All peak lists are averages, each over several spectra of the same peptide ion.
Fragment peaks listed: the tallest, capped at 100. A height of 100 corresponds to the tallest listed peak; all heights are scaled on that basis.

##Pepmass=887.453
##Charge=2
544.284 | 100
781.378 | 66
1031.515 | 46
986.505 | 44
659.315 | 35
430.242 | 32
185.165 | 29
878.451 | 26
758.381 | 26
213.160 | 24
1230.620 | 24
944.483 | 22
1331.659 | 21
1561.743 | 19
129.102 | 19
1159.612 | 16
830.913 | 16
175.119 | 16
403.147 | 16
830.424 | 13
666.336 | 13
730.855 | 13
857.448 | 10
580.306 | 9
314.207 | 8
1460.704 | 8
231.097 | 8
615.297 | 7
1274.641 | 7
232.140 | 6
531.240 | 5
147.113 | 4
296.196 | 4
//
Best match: IVTEGDKSSVVN[Deamidated]NPTGR - 99%
PTMs: deamidation on N12 | Elemental formula: C73H124N22O29 | Stretches of unproven order: P14-T15
Fragment ions: 175.119: y1 +R | 232.140: y2 +G | 430.242: y4 +PT | 544.284: y5 +N | 659.315: y6 +N[Deamidated] | 758.381: y7 +V | 857.448: y8 +V | 944.483: y9 +S | 1031.515: y10 +S | 1159.612: y11 +K | 580.306: y11(2+) | 1274.641: y12 +D | 1331.659: y13 +G | 666.336: y13(2+) | 1460.704: y14 +E | 730.855: y14(2+) | 1561.743: y15 +T | 781.378: y15(2+) | 830.913: y16(2+) +V | 213.160: b2 +IV | 314.207: b3 +T | 615.297: b6 +EGD | 830.424: b8 +KS | 1230.620: b12 | 296.196: b3-18 | 185.165: a2 | 878.451: prec-18(2+) | 231.097: int(TE) | 403.147: int(TEGD)

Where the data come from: The sample originates from Escherichia coli. Fragment ions were generated by HCD.